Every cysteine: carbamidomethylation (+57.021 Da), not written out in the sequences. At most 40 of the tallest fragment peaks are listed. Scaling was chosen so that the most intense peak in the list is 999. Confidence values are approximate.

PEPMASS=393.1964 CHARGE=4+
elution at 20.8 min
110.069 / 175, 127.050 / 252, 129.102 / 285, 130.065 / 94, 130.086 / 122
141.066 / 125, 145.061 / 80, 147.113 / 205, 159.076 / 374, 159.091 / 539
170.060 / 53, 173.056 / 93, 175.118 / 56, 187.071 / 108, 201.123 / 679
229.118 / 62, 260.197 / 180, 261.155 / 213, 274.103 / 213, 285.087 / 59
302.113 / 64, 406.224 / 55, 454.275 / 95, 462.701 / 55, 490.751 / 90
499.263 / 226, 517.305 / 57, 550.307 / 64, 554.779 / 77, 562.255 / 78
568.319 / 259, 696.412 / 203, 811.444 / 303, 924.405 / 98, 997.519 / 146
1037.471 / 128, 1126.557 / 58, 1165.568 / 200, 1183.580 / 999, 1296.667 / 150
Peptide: TGDIGEWDKNGHLK
ID confidence: 99%
Other possibilities: none close
Modifications: none
Elemental formula: C68H104N20O23
Explained intensity: 81%
Bond coverage: 11 of 13
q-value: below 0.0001
Precursor neutral mass: 1568.756 Da
Residues whose order the peaks leave open: T1-G2, G11-H12
Fragment ions:
110.069 / 175 <none>, 127.050 / 252 <none>, 129.102 / 285 <y1-18>, 130.065 / 94 <none>, 130.086 / 122 <y1-17>
141.066 / 125 <b2-18>, 145.061 / 80 <GD-28 internal>, 147.113 / 205 <y1>, 159.076 / 374 <b2>, 159.091 / 539 <immonium W>
170.060 / 53 <none>, 173.056 / 93 <GD internal>, 175.118 / 56 <none>, 187.071 / 108 <GE internal>, 201.123 / 679 <DI-28 internal>
229.118 / 62 <DI internal>, 260.197 / 180 <y2>, 261.155 / 213 <none>, 274.103 / 213 <b3>, 285.087 / 59 <none>
302.113 / 64 <WD internal>, 406.224 / 55 <y7^2+>, 454.275 / 95 <y4>, 462.701 / 55 <none>, 490.751 / 90 <y8-17^2+>
499.263 / 226 <y8^2+>, 517.305 / 57 <none>, 550.307 / 64 <none>, 554.779 / 77 <y9-18^2+>, 562.255 / 78 <none>
568.319 / 259 <y5>, 696.412 / 203 <y6>, 811.444 / 303 <y7>, 924.405 / 98 <none>, 997.519 / 146 <y8>
1037.471 / 128 <none>, 1126.557 / 58 <y9>, 1165.568 / 200 <y10-18>, 1183.580 / 999 <y10>, 1296.667 / 150 <y11>

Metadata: Species: Sordaria macrospora. The sample: strain: R19027 (wild type); genotype: wild type; genome: PRJNA391581; material: mycelium; time: 7 days; medium: BMM liquid medium; method: trypsin digestion, pH 8. Digestion protease: trypsin.